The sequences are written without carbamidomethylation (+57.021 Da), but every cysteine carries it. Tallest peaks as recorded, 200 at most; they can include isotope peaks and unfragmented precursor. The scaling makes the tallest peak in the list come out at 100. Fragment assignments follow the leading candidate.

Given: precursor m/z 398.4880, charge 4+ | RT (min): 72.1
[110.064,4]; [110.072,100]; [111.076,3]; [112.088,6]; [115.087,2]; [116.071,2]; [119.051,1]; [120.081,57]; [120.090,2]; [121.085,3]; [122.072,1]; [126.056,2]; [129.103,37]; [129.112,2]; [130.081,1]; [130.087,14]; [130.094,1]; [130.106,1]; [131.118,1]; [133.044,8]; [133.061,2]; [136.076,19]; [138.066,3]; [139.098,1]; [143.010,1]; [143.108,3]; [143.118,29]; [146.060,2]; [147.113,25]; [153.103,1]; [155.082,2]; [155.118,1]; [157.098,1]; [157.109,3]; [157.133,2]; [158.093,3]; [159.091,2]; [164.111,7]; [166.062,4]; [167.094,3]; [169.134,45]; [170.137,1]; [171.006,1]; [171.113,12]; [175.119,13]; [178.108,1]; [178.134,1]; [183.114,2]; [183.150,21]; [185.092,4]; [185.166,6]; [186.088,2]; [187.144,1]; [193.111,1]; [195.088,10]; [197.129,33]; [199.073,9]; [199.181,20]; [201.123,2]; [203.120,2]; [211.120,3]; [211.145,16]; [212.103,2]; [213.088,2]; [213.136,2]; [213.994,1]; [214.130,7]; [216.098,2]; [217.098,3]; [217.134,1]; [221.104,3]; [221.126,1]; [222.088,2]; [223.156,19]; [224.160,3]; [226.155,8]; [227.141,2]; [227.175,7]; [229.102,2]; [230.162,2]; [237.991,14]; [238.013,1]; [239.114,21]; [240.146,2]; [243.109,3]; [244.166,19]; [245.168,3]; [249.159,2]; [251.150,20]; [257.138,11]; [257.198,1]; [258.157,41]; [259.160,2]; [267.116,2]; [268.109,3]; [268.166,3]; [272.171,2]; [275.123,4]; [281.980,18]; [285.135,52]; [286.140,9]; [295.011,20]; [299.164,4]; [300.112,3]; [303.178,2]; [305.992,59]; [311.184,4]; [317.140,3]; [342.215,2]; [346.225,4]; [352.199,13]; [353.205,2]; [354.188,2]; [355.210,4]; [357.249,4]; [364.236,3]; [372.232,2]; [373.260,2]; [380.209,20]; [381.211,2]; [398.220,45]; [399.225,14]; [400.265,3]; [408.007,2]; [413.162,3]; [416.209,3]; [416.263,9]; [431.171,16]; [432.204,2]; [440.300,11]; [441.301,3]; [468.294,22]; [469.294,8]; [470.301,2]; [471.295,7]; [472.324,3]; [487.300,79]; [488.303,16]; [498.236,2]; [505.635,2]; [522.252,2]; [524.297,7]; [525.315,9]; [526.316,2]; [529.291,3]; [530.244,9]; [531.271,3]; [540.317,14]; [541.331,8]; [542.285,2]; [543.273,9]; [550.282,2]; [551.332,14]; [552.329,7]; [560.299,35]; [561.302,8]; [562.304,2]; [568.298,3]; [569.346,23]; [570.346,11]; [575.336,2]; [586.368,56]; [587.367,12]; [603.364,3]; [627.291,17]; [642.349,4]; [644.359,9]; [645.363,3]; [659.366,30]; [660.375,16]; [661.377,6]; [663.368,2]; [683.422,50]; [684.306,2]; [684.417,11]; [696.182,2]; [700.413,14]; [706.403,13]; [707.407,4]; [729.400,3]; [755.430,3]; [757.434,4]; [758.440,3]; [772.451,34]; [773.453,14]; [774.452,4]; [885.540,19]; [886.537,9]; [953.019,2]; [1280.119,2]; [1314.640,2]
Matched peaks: 147.113 is y1 +K | 244.166 is y2 +P | 400.265 is y3 +R | 560.299 is y4 +C | 659.366 is y5 +V | 772.451 is y6 +L | 885.540 is y7 +I | 258.157 is b2 +RT | 355.210 is b3 +P | 178.108 is b3²⁺ | 468.294 is b4 +I | 569.346 is b5 +T | 706.403 is b6 +H | 129.103 is y1-H2O | 130.087 is y1-NH3 | 226.155 is y2-H2O | 227.141 is y2-NH3 | 542.285 is y4-H2O | 543.273 is y4-NH3 | 755.430 is y6-NH3 | 240.146 is b2-H2O | 551.332 is b5-H2O | 129.112 is a1 | 230.162 is a2 | 440.300 is a4 | 352.199 is int ITH | 364.236 is int HIL | 416.209 is int VCR | 529.291 is int LVCR | 110.072 is imm. H | 112.088 is imm. R-NH3 | 133.044 is imm. C(cam) | 111.076 is imm. H M+1 | 245.168 is y2 M+1 | 259.160 is b2 M+1 | 353.205 is int ITH M+1 | 441.301 is a4 M+1 | 469.294 is b4 M+1 | 470.301 is b4 M+2 | 561.302 is y4 M+1 | 562.304 is y4 M+2 | 570.346 is b5 M+1 | 660.375 is y5 M+1 | 661.377 is y5 M+2 | 707.407 is b6 M+1 | 773.453 is y6 M+1 | 774.452 is y6 M+2 | 886.537 is y7 M+1
Putative IDs: {"RTPITHILVCRPK": "99%"}
Mods: only the fixed ones; Molecular formula: C70H123N23O17S; Calculated monoisotopic mass: 1589.9188 Da; Mass error: +2.6 ppm; Cleavages seen: 11 of 12; Protein match: Polycomb protein SUZ12 (SUZ12, Q15022); Position in protein: 522-534; Taxon: Homo sapiens

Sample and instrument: The sample derives from Homo sapiens. Experimental condition: strain: HEK293T; material: cells; method: Q Exactive, data-dependent MS/MS. Proteolysis was carried out with trypsin. Fragmentation was carried out by HCD.